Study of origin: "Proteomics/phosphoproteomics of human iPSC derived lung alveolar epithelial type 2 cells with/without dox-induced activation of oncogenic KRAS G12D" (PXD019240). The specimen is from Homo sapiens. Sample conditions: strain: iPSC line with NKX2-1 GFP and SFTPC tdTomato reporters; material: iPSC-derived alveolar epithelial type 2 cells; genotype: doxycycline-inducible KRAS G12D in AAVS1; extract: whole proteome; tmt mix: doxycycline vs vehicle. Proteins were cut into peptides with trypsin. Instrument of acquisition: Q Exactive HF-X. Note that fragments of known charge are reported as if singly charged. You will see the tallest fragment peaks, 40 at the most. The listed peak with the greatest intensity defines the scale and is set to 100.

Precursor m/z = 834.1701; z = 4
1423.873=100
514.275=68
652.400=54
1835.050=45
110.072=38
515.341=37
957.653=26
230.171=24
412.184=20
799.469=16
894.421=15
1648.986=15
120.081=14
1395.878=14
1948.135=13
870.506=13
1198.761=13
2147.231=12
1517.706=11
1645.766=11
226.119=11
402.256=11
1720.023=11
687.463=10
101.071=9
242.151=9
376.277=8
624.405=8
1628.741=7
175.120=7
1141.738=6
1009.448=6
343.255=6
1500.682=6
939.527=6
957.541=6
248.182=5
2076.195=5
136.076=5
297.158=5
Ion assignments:
m/z 175.120: y1
m/z 514.275: y4
m/z 894.421: y8
m/z 1009.448: y9
m/z 402.256: b2
m/z 515.341: b3
m/z 652.400: b4
m/z 799.469: b5
m/z 870.506: b6
m/z 957.541: b7
m/z 1517.706: b12
m/z 1645.766: b13
m/z 939.527: b7-H2O
m/z 1500.682: b12-NH3
m/z 1628.741: b13-NH3
m/z 624.405: a4
m/z 242.151: QI internal
m/z 101.071: Imm-Q
m/z 110.072: Imm-H
m/z 120.081: Imm-F
m/z 230.171: cleaved tag
Suggested sequence: (tmt)-TALHFASC(cam)NGNDQIVQLLLDHGADPNQR
Est. probability: 0.90
Modifications: a TMT 6/10/11-plex tag on the N-terminus and carbamidomethylation on C8
Chemical formula: C139[13C]4H226N43[15N]O46S
Error: -0.3 ppm
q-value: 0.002
Protein's organism: Homo sapiens
Observed mass: 3332.651 Da